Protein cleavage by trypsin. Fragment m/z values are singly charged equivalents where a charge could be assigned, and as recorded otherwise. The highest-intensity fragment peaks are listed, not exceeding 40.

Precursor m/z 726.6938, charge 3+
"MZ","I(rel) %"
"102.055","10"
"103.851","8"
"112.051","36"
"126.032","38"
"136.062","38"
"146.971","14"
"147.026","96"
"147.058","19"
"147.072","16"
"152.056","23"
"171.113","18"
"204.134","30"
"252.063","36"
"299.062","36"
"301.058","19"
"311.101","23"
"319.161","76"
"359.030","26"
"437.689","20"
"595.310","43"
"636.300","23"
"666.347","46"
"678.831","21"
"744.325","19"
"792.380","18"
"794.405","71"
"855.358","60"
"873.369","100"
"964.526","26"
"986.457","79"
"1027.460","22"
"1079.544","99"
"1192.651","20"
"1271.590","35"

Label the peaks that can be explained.
| m/z | ion |
|---|---|
| 102.055 | a1 |
| 171.113 | int. GL |
| 204.134 | y2 |
| 319.161 | y3 |
| 595.310 | y5 |
| 636.300 | b11^2+ |
| 666.347 | y6 |
| 744.325 | b6 |
| 792.380 | b14^2+ |
| 794.405 | y7 |
| 855.358 | b7-H2O |
| 873.369 | b7 |
| 986.457 | b8 |
| 1079.544 | y10 |
| 1271.590 | b11 |

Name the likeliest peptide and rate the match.
#1 ETDNRQEIIDGLQAYIN(deam)GK (confident, 99%)

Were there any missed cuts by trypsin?
Missed sites: 1, after R5.